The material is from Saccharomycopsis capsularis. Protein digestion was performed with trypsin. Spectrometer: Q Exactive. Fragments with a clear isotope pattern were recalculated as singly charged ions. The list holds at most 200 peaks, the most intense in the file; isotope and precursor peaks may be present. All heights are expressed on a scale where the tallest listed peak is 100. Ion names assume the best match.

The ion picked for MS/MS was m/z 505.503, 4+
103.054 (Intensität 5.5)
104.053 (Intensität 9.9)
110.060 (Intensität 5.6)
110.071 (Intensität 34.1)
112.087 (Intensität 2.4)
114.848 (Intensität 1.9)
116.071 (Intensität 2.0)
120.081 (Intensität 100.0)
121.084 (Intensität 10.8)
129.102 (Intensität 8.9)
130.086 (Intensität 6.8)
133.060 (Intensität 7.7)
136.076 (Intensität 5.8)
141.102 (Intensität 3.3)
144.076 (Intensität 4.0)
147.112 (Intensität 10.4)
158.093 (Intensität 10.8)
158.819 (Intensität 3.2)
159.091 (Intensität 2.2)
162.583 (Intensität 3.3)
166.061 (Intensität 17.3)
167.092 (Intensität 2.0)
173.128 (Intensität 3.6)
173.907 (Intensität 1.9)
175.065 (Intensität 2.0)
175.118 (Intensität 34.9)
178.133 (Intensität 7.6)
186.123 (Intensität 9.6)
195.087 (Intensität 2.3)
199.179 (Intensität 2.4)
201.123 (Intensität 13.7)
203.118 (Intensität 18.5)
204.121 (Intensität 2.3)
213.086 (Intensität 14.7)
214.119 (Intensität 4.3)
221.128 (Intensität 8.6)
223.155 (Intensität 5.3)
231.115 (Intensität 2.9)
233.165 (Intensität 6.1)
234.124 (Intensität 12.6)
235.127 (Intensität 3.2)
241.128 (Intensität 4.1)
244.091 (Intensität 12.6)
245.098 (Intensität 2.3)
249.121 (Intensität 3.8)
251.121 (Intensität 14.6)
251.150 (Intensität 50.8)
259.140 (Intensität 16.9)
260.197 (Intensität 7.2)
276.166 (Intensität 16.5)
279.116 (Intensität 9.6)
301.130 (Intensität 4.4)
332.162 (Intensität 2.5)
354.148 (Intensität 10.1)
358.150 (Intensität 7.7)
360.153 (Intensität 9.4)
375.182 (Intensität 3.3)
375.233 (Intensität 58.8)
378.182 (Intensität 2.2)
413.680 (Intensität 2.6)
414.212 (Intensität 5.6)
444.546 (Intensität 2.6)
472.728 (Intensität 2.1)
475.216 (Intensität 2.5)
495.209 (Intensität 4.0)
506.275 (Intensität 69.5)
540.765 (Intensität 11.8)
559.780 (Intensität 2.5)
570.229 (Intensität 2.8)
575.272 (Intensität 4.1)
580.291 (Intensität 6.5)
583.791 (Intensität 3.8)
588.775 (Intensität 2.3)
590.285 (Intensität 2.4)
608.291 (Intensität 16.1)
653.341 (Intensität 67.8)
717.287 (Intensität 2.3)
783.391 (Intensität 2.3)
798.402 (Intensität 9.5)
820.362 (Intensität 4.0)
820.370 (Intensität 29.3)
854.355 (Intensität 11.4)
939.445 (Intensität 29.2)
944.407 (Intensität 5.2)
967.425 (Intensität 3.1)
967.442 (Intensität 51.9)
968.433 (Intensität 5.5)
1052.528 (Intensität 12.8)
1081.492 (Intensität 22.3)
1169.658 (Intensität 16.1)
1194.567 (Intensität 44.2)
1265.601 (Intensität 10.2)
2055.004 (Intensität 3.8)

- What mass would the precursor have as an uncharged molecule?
  The neutral mass is 2017.983 Da, from (m/z − 1.00728) × 4.

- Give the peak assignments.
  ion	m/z
y1 +R	175.12
y2 +T	276.17
y3 +V	375.23
y5 +FM	653.34
y15^3	590.29
b2 +LH	251.15
b3 +Y	414.21
b5 +GH	608.29
b7 +PD	820.37
b8 +F	967.44
b9^2 +L	540.77
b10 +N	1194.57
b11 +A	1265.60
y1-17	158.09
y2-17	259.14
b8-18^2	475.22
a2	223.16
a8	939.45
int. GH-28	167.09
int. VT-28	173.13
int. GH	195.09
int. VT	201.12
int. PD	213.09
int. TF-28	221.13
int. MV	231.12
int. TF	249.12
int. FM-28	251.12
int. FM	279.12
int. HY	301.13
int. MVT	332.16
int. HYG	358.15
int. PDF	360.15
int. FMV	378.18
int. HYGH	495.21
M immonium	104.05
H immonium	110.07
R-17 immonium	112.09
F immonium	120.08
Y immonium	136.08
F immonium isotope	121.08

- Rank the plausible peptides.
  LHYGHPDFLNATFMVTR
Confidence in the match: almost certain

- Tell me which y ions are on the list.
  y1, y2, y3, y5 and y15.

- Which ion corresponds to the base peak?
  What appears at m/z 120.081 is F immonium, namely the immonium ion of phenylalanine.

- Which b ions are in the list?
  b2, b3, b5, b7, b8, b9, b10 and b11.